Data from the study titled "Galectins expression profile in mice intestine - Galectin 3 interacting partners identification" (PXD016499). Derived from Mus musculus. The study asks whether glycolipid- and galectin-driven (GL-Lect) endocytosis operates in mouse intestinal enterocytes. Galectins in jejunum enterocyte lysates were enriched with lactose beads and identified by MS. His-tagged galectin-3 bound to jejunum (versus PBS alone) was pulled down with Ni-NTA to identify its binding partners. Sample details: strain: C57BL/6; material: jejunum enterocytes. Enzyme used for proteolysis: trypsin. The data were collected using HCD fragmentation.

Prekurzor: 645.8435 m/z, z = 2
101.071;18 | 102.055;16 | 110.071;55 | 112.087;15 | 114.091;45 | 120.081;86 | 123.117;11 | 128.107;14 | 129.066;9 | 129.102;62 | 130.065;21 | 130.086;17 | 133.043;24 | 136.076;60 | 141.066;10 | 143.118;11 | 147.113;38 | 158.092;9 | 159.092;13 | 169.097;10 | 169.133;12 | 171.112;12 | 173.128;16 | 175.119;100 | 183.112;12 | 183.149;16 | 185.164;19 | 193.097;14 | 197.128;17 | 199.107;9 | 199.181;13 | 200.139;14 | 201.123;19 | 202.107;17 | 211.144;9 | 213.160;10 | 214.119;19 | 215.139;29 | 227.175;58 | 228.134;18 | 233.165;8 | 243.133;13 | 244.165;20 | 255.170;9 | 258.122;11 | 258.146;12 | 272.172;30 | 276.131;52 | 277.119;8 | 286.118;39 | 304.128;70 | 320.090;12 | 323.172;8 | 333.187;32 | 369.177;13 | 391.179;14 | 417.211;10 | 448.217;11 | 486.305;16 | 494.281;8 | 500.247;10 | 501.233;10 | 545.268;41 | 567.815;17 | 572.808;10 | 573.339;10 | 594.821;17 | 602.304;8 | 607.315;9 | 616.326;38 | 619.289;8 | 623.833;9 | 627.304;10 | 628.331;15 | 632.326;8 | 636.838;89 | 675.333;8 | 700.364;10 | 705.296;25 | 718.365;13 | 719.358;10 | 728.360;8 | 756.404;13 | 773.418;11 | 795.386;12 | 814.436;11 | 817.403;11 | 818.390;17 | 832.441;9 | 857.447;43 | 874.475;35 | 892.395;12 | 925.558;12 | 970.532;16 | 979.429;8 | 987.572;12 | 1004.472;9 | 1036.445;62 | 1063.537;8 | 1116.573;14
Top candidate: [Acetyl]-NFITAEELRR - probable
Elemental formula: C56H91N17O18 | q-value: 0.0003 | Source protein: Alpha-actinin-4 (Actn4, P57780) | Protein positions: 861-870 | Species: Mus musculus
Peak annotations:
175.119 → y1
573.339 → y4
773.418 → y6
874.475 → y7
987.572 → y8
494.281 → y8^2
567.815 → y9^2
304.128 → b2
417.211 → b3
1116.573 → b9
158.092 → y1-17
756.404 → y6-17
857.447 → y7-17
970.532 → y8-17
286.118 → b2-18
500.247 → b4-18
501.233 → b4-17
129.066 → a1
276.131 → a2
636.838 → precursor-18^2
102.055 → immonium E
112.087 → immonium R-17
120.081 → immonium F